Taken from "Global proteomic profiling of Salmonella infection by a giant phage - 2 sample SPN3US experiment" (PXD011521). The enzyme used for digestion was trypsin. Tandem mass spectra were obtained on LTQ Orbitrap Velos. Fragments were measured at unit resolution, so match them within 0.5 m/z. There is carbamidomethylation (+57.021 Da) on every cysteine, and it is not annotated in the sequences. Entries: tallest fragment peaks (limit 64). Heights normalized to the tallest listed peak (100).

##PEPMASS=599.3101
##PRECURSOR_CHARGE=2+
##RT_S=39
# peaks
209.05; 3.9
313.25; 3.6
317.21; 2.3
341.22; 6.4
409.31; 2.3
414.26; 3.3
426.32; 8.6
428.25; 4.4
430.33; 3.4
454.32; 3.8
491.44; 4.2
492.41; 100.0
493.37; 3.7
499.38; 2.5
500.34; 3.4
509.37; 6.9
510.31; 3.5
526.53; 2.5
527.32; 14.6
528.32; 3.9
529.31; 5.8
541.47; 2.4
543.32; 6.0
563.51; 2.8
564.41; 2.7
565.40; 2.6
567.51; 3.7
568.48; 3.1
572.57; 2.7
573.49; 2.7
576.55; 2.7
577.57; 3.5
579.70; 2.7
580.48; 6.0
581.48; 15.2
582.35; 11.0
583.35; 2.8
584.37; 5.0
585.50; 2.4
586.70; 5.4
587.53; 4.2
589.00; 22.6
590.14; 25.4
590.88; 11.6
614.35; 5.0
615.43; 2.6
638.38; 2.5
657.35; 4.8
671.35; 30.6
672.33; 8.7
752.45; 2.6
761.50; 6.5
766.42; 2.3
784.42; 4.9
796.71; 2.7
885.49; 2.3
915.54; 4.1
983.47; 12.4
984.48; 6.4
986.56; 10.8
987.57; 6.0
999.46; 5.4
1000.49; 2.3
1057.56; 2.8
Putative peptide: no reliable match
Observed mass: 1196.606 Da